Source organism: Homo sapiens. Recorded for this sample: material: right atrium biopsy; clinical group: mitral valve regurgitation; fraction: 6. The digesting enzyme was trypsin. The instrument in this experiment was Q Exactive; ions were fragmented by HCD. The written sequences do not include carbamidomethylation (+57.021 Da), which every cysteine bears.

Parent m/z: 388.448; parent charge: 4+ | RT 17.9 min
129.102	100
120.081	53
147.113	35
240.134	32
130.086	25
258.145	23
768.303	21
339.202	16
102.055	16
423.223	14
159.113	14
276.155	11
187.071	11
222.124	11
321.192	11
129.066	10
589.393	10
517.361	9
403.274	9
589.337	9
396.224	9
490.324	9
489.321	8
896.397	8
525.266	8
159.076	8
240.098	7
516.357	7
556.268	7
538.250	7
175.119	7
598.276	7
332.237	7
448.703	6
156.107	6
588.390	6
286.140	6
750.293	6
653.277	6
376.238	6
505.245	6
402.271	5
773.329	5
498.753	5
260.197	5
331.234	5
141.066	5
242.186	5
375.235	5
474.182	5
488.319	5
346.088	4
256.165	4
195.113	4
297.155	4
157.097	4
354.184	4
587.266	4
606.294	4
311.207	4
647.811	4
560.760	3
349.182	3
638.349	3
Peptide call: QKVGELKDDDFEK (confidence 99%)
Molecular formula: C67H107N17O25
Matched intensity: 69%
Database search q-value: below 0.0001
Protein match: Dual specificity mitogen-activated protein kinase kinase 1 (MAP2K1, Q02750)
Protein positions: 58-70
Species: Homo sapiens
Residues whose order the peaks leave open: Q1-K2, G4-E5
Interpreted peaks: 102.055 Imm-E, 120.081 b2-H2O^2, 129.102 y1-H2O, 130.086 y1-NH3, 147.113 y1, 157.097 int VG, 159.076 int GE-CO, 187.071 int GE, 240.134 b2-NH3, 242.186 int LK, 258.145 y2-H2O, 276.155 y2, 286.140 int VGE, 339.202 b3-NH3, 346.088 int DDD, 396.224 b4-NH3, 423.223 y3, 448.703 y7^2, 474.182 int KDDD, 498.753 b9-NH3^2, 505.245 y8^2, 525.266 b5-NH3, 538.250 y4, 556.268 b10-NH3^2, 560.760 y9-H2O^2, 598.276 y10^2, 638.349 b6-NH3, 647.811 y11^2, 653.277 y5, 750.293 y6-H2O, 768.303 y6, 896.397 y7